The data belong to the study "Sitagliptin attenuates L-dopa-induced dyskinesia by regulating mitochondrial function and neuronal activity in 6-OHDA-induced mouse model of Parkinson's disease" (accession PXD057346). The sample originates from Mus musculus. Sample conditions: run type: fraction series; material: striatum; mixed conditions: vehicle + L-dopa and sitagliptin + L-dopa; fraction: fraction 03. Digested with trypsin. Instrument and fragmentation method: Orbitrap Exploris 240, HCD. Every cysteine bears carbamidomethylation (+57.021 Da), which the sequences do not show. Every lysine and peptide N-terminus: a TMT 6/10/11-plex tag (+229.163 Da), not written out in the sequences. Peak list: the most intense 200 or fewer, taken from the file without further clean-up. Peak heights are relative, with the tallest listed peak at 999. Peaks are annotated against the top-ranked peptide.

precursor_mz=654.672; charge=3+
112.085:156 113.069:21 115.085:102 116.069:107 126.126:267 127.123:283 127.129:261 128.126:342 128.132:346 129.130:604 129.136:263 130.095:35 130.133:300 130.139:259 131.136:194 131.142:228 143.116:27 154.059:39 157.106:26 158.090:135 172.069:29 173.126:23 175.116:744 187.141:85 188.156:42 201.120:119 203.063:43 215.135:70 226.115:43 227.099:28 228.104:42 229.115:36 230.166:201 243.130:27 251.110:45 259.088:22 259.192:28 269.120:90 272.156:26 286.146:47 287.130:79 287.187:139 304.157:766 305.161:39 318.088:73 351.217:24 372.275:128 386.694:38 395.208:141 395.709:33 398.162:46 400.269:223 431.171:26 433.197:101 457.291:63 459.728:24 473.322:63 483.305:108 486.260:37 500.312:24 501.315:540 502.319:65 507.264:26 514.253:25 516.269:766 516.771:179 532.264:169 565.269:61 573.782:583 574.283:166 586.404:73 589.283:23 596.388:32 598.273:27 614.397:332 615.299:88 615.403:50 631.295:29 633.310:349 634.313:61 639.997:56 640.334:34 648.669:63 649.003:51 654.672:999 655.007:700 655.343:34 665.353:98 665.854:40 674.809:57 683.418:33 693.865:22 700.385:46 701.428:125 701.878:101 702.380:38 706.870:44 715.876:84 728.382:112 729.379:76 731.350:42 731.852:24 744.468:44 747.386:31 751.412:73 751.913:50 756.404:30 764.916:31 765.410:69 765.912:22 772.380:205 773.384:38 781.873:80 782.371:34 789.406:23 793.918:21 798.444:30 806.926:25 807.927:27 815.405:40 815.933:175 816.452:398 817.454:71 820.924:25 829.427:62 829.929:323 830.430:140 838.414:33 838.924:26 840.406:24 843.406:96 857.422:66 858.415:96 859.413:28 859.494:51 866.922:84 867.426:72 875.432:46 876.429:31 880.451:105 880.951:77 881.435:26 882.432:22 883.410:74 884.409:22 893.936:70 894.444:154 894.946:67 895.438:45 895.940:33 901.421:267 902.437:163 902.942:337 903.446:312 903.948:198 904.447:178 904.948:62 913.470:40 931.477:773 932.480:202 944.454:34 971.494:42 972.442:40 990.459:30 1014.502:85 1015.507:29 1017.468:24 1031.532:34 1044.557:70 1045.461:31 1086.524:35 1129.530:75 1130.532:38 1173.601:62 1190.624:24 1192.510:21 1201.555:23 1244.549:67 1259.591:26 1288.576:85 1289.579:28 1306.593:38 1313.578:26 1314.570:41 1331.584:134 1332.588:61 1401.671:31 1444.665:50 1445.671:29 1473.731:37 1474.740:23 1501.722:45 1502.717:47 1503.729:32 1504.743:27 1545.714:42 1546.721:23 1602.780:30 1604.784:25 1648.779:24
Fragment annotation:
y1 +R: 175.116
y2 +E: 304.157
y3 +E: 433.197
y4 +V: 532.264
y5 +T: 633.310
y6 +R: 789.406
y6++: 395.208
y7++ +E: 459.728
y8 +L: 1031.532
y8++: 516.269
y9++ +D: 573.782
y10++ +D: 631.295
y11++ +S: 674.809
y12++ +L: 731.350
y13++ +T: 781.873
y14++ +L: 838.414
b1 +G: 287.187
b2 +L: 400.269
b3 +T: 501.315
b4 +L: 614.397
b5 +S: 701.428
b6 +D: 816.452
b7 +D: 931.477
b8 +L: 1044.557
b9 +E: 1173.601
b10++ +R: 665.353
b11++ +T: 715.876
b12++ +V: 765.410
b13++ +E: 829.929
b14++ +E: 894.444
y1-H2O: 157.106
y1-NH3: 158.090
y2-H2O: 286.146
y2-NH3: 287.130
y4-H2O: 514.253
y5-H2O: 615.299
y6-NH3: 772.380
y6-NH3++: 386.694
y7-NH3: 901.421
y8-NH3: 1014.502
y8-H2O++: 507.264
y9-NH3: 1129.530
y9-NH3++: 565.269
y10-NH3: 1244.549
y11-NH3: 1331.584
y12-NH3: 1444.665
y13-NH3: 1545.714
b3-H2O: 483.305
b4-H2O: 596.388
b5-H2O: 683.418
b6-H2O: 798.444
b7-H2O: 913.470
b11-H2O++: 706.870
b12-H2O++: 756.404
b13-H2O++: 820.924
a1: 259.192
a2: 372.275
a3: 473.322
a4: 586.404
prec-H2O+++: 648.669
prec+++: 654.672
int(LS-CO): 173.126
int(LT-CO): 187.141
int(LS): 201.120
int(SD): 203.063
int(LT): 215.135
int(DL): 229.115
int(LE): 243.130
int(EE): 259.088
int(SDD): 318.088
int(LSDD): 431.171
int(ERTV): 486.260
imm R-NH3: 112.085
tag ion: 230.166
reporter: 126.126
reporter: 127.123
reporter: 127.129
reporter: 128.126
reporter: 128.132
reporter: 129.130
reporter: 129.136
reporter: 130.133
reporter: 130.139
reporter: 131.136
reporter: 131.142
y2 isotope: 305.161
y6++ isotope: 395.709
b3 isotope: 502.319
y8++ isotope: 516.771
y9++ isotope: 574.283
b4 isotope: 615.403
y5 isotope: 634.313
prec-H2O+++ isotope: 649.003
prec+++ isotope: 655.007
prec+++ 2nd isotope: 655.343
b10++ isotope: 665.854
y12++ isotope: 731.852
b12++ isotope: 765.912
y6-NH3 isotope: 773.384
y13++ isotope: 782.371
b6 isotope: 817.454
b13++ isotope: 830.430
b14++ isotope: 894.946
b7 isotope: 932.480
y8-NH3 isotope: 1015.507
y9-NH3 isotope: 1130.532
y11-NH3 isotope: 1332.588
y12-NH3 isotope: 1445.671
y13-NH3 isotope: 1546.721
Leading candidate: GLTLSDDLERTVEER
ID confidence: 0.99
Competing matches: none
Molecular formula: C79[13C]4H141N22[15N]O31; Theoretical neutral mass: 1961.0268 Da; From protein: Eukaryotic translation initiation factor 5 (Eif5, P59325); Residues: 223-237; Species: Mus musculus; Neutral mass: 1960.994 Da; Order taken from the database: none